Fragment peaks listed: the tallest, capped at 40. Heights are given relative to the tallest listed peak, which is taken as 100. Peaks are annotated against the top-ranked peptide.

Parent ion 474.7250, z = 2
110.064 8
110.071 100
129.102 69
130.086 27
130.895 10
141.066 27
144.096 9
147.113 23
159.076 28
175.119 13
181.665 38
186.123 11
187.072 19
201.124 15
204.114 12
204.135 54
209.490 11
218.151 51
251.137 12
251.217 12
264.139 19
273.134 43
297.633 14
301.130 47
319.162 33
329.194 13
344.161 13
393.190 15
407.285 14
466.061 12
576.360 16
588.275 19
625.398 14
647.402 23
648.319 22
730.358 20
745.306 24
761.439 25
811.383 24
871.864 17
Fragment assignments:
110.07  imm(H)
129.10  y1-H2O
130.09  y1-NH3
147.11  y1
186.12  y2-H2O
204.14  y2
273.13  a2
301.13  b2
319.16  y3
648.32  y6
811.38  y7
Proposed peptide: HYTEVDGK
Posterior probability: 99%
Modified residues: none
Calculated mass: 947.4349 Da
Mass error: +0.6 ppm
Neutral mass: 947.435 Da
Stretches of unproven order: T3-V5

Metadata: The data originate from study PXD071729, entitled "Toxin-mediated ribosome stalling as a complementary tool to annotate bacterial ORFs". The biological source of the sample is Mycobacterium tuberculosis H37Rv. The proteins underwent trypsin digestion. Instrument | Orbitrap Eclipse.